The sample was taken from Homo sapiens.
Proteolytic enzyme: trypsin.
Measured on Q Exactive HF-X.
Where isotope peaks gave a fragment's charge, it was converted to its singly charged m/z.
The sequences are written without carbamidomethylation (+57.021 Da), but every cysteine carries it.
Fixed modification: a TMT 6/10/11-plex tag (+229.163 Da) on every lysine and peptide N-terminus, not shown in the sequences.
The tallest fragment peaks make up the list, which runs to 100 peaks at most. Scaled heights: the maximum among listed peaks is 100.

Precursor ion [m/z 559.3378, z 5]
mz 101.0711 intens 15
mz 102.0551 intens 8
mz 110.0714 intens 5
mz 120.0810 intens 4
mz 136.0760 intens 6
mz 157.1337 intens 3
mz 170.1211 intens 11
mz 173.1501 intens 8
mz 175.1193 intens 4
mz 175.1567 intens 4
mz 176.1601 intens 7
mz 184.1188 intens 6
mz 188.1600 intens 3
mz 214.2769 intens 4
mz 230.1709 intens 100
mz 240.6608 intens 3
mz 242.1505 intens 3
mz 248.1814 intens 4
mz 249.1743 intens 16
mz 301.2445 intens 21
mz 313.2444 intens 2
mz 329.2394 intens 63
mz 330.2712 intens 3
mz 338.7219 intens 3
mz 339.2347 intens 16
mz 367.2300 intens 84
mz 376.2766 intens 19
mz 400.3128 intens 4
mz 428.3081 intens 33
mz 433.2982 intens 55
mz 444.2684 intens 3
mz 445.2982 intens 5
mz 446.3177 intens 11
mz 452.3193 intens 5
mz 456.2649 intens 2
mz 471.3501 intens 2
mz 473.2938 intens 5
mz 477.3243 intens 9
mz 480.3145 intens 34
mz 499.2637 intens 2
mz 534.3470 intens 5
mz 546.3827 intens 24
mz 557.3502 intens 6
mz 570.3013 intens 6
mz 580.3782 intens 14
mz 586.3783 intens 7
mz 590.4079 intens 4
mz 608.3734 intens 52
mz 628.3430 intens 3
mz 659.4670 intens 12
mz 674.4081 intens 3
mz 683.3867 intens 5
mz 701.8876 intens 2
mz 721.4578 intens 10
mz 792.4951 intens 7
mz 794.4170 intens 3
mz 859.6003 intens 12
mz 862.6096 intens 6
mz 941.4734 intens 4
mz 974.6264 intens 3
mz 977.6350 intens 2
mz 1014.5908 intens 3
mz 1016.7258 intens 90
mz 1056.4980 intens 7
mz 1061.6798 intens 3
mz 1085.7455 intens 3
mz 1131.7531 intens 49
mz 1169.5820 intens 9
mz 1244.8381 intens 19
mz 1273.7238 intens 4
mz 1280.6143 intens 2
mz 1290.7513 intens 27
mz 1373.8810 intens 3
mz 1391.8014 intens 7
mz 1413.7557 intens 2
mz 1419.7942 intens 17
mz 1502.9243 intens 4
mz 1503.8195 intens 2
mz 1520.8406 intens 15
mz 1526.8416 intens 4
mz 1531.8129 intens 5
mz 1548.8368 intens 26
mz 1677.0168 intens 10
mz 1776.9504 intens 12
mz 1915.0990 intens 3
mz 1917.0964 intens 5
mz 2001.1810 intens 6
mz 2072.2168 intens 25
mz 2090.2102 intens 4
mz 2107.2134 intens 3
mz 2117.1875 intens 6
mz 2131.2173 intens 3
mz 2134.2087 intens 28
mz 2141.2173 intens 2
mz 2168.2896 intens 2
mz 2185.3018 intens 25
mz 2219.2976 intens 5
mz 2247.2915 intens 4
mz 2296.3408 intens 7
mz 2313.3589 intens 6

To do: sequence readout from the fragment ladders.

The precursor ion at m/z 559.3378 carries charge 5+, so its neutral mass is 2791.653 Da.

Series: y; read from: C-terminus; start: water plus a proton (19.018):
y1 376.2766: +357.2588 = K(+229.16)
y2 433.2982: +57.0216 = G
y3 546.3827: +113.0845 = L/I
y4 659.4670: +113.0843 = L/I
y5 1016.7258: +357.2588 = K(+229.16)
y6 1131.7531: +115.0273 = possibly D
y7 1244.8381: +113.0850 = L/I
y8 1373.8810: +129.0429 = E
y9 1502.9243: +129.0433 = E
y? 2001.1810: +498.2567 = unidentified residues
y? 2072.2168: +71.0358 = A
y? 2185.3018: +113.0850 = L/I
y? 2313.3589: +128.0571 = Q
Whole peptide (MH+) minus the last y ion: 479.30 = possibly H + L/I, after taking off the terminal +229.16

b ions: N-terminus first, starting mass one proton (1.007):
b1 367.2300: +366.2227 = H with the terminal +229.16
b2 480.3145: +113.0845 = L/I
b3 608.3734: +128.0589 = Q
b4 721.4578: +113.0844 = L/I
b5 792.4951: +71.0373 = A
b7 1061.6798: +269.1847 = possibly L/I + R
b9 1290.7513: +229.0715 = possibly D + N
b10 1419.7942: +129.0429 = E
b11 1548.8368: +129.0426 = E
b13 1776.9504: +228.1136 = possibly D + L/I, or E + V
b14 2134.2087: +357.2583 = K(+229.16)
b15 2247.2915: +113.0828 = L/I
Step from the last b ion to MH+ less water: 527.36 = unidentified residues

Sequence with mass gaps: HLQLA<269.1847><229.0715>EEL<115.0273>KLLGK. Read L as L or I.

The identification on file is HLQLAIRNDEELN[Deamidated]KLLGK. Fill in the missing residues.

IR weighs 269.185, for the gap of 269.1847.
ND weighs 229.070, for the gap of 229.0715.
N[Deamidated] weighs 115.027, for the gap of 115.0273.
Whole peptide: calculated 2791.653 Da, measured 2791.653.

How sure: very high, 99%
Peak annotations: immonium Q at 101.07, immonium E at 102.06, immonium H at 110.07, b1^2 at 184.12, intact tag at 230.17, b2^2 at 240.66, internal-LQ at 242.15, a1 at 339.23, b1 at 367.23, y1 at 376.28, y2 at 433.30, internal-N[Deamidated]K-CO at 445.30, a2 at 452.32, internal-KL at 471.35, internal-N[Deamidated]K at 473.29, b2 at 480.31, internal-IRND at 499.26, y3 at 546.38, a3 at 580.38, internal-LN[Deamidated]K at 586.38, b3 at 608.37, y4 at 659.47, b10-NH3^2 at 701.89, b4 at 721.46, b5 at 792.50, y5 at 1016.73, b7 at 1061.68, y6 at 1131.75, y7 at 1244.84, b9-NH3 at 1273.72, b9 at 1290.75, y8 at 1373.88, a10 at 1391.80, b10 at 1419.79, y9 at 1502.92, a11 at 1520.84, b11-NH3 at 1531.81, b11 at 1548.84, b13 at 1776.95, y13 at 2001.18, y14 at 2072.22, b14-NH3 at 2117.19, b14 at 2134.21, y15-NH3 at 2168.29, y15 at 2185.30, a15 at 2219.30, b15 at 2247.29, y16-NH3 at 2296.34, y16 at 2313.36